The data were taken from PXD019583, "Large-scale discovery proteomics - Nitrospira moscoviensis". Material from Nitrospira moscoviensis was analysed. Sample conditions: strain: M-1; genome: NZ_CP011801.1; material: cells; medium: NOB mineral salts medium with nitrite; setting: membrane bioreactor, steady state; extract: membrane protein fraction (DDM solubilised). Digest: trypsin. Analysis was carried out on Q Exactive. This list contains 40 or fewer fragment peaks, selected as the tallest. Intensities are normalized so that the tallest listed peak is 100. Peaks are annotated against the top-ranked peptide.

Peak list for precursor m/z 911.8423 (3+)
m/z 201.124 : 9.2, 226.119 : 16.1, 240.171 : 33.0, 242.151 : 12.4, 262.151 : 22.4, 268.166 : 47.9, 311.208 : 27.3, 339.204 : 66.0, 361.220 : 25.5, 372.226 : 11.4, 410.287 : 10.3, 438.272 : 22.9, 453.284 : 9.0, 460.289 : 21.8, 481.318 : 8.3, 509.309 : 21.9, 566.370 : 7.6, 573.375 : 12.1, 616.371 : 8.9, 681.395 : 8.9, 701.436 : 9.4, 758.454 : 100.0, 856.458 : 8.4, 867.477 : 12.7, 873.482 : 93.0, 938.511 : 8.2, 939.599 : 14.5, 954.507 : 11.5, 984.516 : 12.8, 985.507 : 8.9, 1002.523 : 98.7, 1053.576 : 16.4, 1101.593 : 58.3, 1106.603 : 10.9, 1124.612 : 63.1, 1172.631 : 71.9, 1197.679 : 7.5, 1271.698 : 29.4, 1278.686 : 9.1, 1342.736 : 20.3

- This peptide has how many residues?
  27 residues long.

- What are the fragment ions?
  226.119,internal APG
240.171,a3
242.151,internal QI
262.151,y2
268.166,b3
339.204,internal APGI
361.220,y3
438.272,internal PGIAV
453.284,b5
460.289,y4
509.309,internal PGIAVA
566.370,b6
573.375,y5
681.395,b7
701.436,y6
758.454,y7
856.458,y8-NH3
867.477,b8
873.482,y8
954.507,b9
984.516,y9-H2O
985.507,y9-NH3
1002.523,y9
1053.576,b10
1101.593,y10
1106.603,b11-H2O
1124.612,b11
1172.631,y11
1271.698,y12
1278.686,b13
1342.736,y13

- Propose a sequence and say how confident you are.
  GPLGKLDWSVAPGIAVAVEN[+0.9840]GQIVVSR
Confidence: almost certain, 99%

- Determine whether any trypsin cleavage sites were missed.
  Number missed: 1, directly after K5.

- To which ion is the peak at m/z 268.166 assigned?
  The ion observed at m/z 268.166 is b3. It represents the first 3 residues (GPL), charge 1+.

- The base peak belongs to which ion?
  That peak, m/z 758.454, is y7: the last 7 residues (GQIVVSR), charge 1+.